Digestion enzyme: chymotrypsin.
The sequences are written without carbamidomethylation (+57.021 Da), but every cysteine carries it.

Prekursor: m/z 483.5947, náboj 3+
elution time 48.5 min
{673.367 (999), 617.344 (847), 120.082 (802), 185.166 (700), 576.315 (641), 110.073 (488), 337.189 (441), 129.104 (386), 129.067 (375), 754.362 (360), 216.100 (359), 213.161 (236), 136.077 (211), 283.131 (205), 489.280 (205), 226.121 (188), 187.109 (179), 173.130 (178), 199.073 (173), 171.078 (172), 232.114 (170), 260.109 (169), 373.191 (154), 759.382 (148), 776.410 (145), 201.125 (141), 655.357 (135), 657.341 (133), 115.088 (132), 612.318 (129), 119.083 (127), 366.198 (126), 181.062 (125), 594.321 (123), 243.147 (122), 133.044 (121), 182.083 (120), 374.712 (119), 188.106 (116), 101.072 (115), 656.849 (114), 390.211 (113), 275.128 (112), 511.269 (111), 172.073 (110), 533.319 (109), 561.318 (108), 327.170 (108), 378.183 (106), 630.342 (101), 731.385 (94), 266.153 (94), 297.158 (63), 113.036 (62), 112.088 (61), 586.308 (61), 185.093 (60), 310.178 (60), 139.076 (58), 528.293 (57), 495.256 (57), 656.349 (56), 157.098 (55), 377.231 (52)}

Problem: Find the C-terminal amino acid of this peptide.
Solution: S, serine.

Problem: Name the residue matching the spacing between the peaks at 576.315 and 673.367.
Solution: Gap: 97.052 | Match: proline (P) | Residue mass: 97.053

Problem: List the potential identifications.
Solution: TNGVRTFPSVRQS
Match probability: 99%

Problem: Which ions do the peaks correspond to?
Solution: 101.072 = imm(Q); 112.088 = imm(R-NH3); 120.082 = imm(F); 129.104 = internal GV-CO; 157.098 = internal GV; 172.073 = internal NG; 185.093 = internal PS; 187.109 = internal SV; 188.106 = a2; 199.073 = b2-NH3; 216.100 = b2; 337.189 = y6^2; 390.211 = y3; 489.280 = y4; 511.269 = b5-NH3; 528.293 = b5; 576.315 = y5; 612.318 = b6-NH3; 617.344 = y11^2; 655.357 = y6-H2O; 673.367 = y6; 759.382 = b7-NH3; 776.410 = b7

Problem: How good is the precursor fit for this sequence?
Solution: The theoretical m/z is 483.5917, which gives an error of +6.3 ppm.

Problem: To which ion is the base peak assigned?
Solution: The peak at m/z 673.367 is y6: the last 6 residues (PSVRQS), charge 1+.

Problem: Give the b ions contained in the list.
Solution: b2, b5 and b7.

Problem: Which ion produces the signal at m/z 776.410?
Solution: The peak at m/z 776.410 is the ion b7, which here means the first 7 residues (TNGVRTF), charge 1+.